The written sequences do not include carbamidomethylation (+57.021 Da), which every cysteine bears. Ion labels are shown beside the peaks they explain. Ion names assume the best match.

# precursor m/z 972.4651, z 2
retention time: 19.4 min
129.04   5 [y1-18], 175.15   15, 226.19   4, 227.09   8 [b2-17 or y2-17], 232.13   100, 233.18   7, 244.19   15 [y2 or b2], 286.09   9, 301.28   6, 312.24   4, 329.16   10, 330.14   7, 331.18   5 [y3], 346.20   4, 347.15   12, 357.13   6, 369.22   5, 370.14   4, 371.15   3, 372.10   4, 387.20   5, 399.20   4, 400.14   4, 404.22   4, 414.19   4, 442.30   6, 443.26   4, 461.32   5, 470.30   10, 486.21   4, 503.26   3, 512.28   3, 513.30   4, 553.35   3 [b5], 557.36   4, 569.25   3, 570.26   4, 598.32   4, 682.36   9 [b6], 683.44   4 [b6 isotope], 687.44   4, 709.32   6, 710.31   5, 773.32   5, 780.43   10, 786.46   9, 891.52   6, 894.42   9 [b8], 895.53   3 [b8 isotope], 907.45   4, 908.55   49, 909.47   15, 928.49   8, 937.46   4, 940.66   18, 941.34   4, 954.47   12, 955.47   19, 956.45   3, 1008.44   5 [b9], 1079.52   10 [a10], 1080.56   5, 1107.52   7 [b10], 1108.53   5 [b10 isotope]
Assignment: SRPIVEPDNVPM(+15.99)DM(+15.99)SPK [probable]
Mods: oxidation on M12 and oxidation on M14
Precursor error: +1.4 ppm
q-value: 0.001
From protein: UvrABC system protein B (uvrB, P0A8F9)

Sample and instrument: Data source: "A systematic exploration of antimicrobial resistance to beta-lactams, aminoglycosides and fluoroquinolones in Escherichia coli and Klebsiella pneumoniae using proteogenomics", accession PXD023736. Organism of origin: Escherichia coli. The sample: material: cell pellet; medium: Mueller-Hinton II broth; time: overnight culture. The digest was prepared with trypsin. Acquisition details: instrument Orbitrap Fusion Lumos, fragmentation HCD. Fragment m/z values are accurate only to about 0.5.